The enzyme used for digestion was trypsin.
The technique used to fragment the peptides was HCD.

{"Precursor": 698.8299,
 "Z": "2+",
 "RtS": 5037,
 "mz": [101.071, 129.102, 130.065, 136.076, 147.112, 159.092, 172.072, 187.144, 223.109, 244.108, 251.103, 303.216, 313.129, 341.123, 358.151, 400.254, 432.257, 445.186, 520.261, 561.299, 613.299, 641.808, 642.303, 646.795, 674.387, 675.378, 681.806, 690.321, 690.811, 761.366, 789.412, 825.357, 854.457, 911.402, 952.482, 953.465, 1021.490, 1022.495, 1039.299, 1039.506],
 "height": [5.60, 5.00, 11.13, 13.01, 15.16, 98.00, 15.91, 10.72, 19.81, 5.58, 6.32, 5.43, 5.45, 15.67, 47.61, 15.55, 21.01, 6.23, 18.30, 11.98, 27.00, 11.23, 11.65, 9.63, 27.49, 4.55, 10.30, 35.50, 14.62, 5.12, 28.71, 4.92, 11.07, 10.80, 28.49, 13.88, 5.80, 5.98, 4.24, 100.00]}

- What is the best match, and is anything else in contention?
  NGWSYDIEERK (high)

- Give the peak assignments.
  129.102 y1-H2O; 136.076 immonium Y; 147.112 y1; 159.092 immonium W; 172.072 b2; 223.109 int(SY-CO); 244.108 int(GW); 251.103 int(SY); 303.216 y2; 341.123 b3-NH3; 358.151 b3; 432.257 y3; 445.186 b4; 520.261 y8++; 561.299 y4; 613.299 y9++; 641.808 y10++; 642.303 y10++ isotope; 674.387 y5; 690.321 precursor-NH3++; 789.412 y6; 952.482 y7; 1021.490 y8-H2O; 1022.495 y8-H2O isotope; 1039.506 y8

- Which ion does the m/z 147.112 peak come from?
  At m/z 147.112: y1, corresponding to the last residue (K), charge 1+.

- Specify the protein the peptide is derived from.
  NADH dehydrogenase [ubiquinone] iron-sulfur protein 4, mitochondrial (NDUFS4, O43181), residues 141 to 151.

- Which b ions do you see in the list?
  b2, b3 and b4.